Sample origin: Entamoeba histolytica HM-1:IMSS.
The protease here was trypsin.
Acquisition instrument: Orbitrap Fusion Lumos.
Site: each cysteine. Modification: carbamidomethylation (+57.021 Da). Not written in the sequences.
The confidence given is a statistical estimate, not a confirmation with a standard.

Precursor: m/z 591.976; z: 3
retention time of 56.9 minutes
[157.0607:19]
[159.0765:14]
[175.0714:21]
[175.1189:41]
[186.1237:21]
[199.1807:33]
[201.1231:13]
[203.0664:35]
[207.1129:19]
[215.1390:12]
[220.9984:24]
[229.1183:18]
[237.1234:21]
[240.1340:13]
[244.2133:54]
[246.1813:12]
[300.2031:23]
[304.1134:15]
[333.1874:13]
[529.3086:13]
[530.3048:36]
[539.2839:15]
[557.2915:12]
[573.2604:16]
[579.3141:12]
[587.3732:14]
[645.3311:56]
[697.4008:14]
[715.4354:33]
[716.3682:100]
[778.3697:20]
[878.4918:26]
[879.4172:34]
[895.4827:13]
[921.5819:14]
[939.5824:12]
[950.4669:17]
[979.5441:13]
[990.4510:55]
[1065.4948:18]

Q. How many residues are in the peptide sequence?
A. 15 amino acid residues.

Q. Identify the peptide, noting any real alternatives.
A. QKEPLLDAYADNIQR (secure, 99%)

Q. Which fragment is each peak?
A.
175.1189  y1
240.1340  b2-NH3
530.3048  y4
579.3141  b5-NH3
645.3311  y5
716.3682  y6
895.4827  b8
950.4669  y8
1065.4948  y9
Another precursor seems to contribute: SDTYQDLLVK (2+), giving b2 203.0664, y2 246.1813, b3 304.1134, y5 587.3732, y6 715.4354, y7 878.4918, y8 979.5441